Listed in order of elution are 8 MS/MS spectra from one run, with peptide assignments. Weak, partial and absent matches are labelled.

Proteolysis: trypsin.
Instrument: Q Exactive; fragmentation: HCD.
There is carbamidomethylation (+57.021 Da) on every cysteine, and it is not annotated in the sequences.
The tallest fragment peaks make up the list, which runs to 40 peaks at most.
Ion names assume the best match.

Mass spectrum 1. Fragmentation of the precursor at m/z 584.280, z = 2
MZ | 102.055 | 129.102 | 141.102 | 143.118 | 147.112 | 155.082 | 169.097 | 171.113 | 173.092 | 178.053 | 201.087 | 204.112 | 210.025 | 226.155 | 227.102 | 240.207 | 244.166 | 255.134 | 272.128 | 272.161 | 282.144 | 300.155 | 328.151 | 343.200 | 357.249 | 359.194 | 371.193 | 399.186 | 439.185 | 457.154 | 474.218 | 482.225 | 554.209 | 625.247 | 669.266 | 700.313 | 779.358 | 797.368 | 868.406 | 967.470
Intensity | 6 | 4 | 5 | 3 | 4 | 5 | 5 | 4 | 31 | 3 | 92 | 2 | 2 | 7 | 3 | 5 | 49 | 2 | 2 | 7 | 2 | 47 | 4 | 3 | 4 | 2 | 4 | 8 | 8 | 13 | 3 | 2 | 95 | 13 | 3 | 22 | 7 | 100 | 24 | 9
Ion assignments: {"y1": 147.112, "y2": 244.166, "y3": 359.194, "y4": 474.218, "y6": 700.313, "y7": 797.368, "y7^2": 399.186, "y8": 868.406, "y9": 967.470, "b2": 201.087, "b3": 300.155, "b4": 371.193, "y1-H2O": 129.102, "y2-H2O": 226.155, "y7-H2O": 779.358, "b3-H2O": 282.144, "a2": 173.092, "a3": 272.161, "a4": 343.200, "internal AP-CO": 141.102, "internal VA-CO": 143.118, "internal AP": 169.097, "internal VA": 171.113, "internal PE": 227.102, "internal PPED": 439.185, "internal PEDD": 457.154, "internal PPEDD": 554.209, "immonium E": 102.055}
Ranked matches:
  AEVAPPEDDPK: confident, 99%

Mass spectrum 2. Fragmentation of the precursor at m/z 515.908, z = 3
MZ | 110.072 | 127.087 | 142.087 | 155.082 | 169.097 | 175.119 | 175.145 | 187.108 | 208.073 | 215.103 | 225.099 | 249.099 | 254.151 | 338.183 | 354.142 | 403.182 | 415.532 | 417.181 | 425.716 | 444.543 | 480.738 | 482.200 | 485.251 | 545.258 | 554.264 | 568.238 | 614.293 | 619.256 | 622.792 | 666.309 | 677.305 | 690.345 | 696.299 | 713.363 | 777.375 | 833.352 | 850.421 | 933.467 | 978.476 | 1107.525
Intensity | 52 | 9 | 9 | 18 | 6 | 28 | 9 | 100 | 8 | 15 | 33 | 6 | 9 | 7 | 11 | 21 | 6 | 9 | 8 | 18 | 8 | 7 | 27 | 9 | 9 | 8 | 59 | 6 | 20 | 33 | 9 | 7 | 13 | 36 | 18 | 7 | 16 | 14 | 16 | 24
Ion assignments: {"y1": 175.119, "y2": 338.183, "y3": 485.251, "y4": 614.293, "y5": 713.363, "y6": 850.421, "y6^2": 425.716, "y7": 978.476, "y8": 1107.525, "y8^2": 554.264, "y9^2": 622.792, "y9^3": 415.532, "y10^2": 666.309, "y10^3": 444.543, "b2": 215.103, "b5": 568.238, "b6": 696.299, "b7": 833.352, "b7^2": 417.181, "y7-H2O^2": 480.738, "y8-H2O^2": 545.258, "b11-H2O^2": 677.305, "a2": 187.108, "internal SH": 225.099, "internal SHE": 354.142, "internal SHEQ": 482.200, "immonium H": 110.072}
Ranked matches:
  DVSHEQHVEFYR: confident, 99%

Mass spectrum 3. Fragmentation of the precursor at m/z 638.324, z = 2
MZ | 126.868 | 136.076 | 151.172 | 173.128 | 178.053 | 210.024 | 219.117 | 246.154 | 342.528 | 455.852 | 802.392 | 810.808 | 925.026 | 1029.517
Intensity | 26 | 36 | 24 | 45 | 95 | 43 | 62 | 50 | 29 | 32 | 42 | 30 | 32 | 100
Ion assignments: {"y2": 246.154, "y10": 1029.517, "b8": 802.392, "a2": 219.117}
Ranked matches:
  M[+15.9949]VGGIAQEIDAR: fairly confident, 90%

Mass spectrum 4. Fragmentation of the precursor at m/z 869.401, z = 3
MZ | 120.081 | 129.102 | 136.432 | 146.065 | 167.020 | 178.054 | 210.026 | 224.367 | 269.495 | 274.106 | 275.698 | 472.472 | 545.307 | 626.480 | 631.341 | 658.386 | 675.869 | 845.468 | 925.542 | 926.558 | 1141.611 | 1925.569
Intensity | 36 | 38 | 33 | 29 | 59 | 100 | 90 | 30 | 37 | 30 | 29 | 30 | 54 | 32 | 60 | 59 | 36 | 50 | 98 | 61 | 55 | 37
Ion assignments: {"y4": 545.307, "y5": 658.386, "y8": 925.542, "y10": 1141.611, "b3": 274.106, "immonium F": 120.081}
Ranked matches:
  ESGCTVHFVDEGM[+15.9949]DTGPIILQER: tentative, 60%

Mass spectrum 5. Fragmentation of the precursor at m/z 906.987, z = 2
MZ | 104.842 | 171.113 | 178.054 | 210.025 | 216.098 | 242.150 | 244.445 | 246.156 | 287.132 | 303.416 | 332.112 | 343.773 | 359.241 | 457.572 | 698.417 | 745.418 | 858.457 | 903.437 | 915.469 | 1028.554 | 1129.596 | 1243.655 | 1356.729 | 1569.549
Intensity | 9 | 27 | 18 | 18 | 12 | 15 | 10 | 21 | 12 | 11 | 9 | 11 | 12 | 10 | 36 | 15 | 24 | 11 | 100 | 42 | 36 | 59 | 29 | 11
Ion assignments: {"y2": 246.156, "y3": 359.241, "y6": 698.417, "y7": 858.457, "y8": 915.469, "y9": 1028.554, "y10": 1129.596, "y11": 1243.655, "y12": 1356.729, "b2": 171.113, "b3": 242.150, "internal SQ": 216.098}
Ranked matches:
  VAASQLNTLGCPELIAR: confident, 99%

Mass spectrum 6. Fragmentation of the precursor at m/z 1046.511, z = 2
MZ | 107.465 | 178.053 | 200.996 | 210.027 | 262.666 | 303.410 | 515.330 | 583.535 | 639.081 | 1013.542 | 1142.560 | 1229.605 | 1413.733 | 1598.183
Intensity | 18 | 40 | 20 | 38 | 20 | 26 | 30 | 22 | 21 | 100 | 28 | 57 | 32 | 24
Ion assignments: {"y5": 515.330, "y11": 1013.542, "y12": 1142.560, "y13": 1229.605, "y15": 1413.733}
Ranked matches:
  NSIGCFALSEPGAGTDVAGIR: fairly confident, 90%

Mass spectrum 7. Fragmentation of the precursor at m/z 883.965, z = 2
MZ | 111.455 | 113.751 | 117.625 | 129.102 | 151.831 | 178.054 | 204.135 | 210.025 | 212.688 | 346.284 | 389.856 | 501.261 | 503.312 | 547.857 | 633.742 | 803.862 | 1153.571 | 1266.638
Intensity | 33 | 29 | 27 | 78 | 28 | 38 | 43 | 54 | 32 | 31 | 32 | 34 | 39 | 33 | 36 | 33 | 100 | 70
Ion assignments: {"y2": 204.135, "y5": 503.312, "y11": 1153.571, "y12": 1266.638, "b5": 501.261, "y1-H2O": 129.102}
Ranked matches:
  SKGDLISFDSVDSVLGK: fairly confident, 90%

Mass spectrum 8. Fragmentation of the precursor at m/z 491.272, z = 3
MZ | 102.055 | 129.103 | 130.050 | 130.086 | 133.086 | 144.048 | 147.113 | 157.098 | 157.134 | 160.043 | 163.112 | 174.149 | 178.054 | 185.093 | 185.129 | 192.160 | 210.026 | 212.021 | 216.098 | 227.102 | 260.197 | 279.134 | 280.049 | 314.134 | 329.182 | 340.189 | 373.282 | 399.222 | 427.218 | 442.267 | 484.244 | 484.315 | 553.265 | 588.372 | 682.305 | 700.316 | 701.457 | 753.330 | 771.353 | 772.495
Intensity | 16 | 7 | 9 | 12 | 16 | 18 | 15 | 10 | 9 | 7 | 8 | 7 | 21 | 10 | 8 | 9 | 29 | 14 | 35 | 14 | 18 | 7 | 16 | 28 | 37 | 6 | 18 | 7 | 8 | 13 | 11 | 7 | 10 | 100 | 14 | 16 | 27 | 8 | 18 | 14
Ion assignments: {"y1": 147.113, "y2": 260.197, "y3": 373.282, "y5": 588.372, "y6": 701.457, "y7": 772.495, "b2": 185.093, "b3": 314.134, "b4": 427.218, "b5": 484.244, "b7": 700.316, "b8": 771.353, "y1-H2O": 129.103, "y1-NH3": 130.086, "y4-NH3": 484.315, "y8-H2O^2": 442.267, "b6-H2O": 553.265, "b7-H2O": 682.305, "a2": 157.098, "a4": 399.222, "internal AI-CO": 157.134, "internal AI": 185.129, "internal SQ": 216.098, "internal PE": 227.102, "internal ISQ": 329.182, "internal PEI": 340.189, "immonium E": 102.055}
Ranked matches:
  SPEIGSEAISQLLK: confident, 98%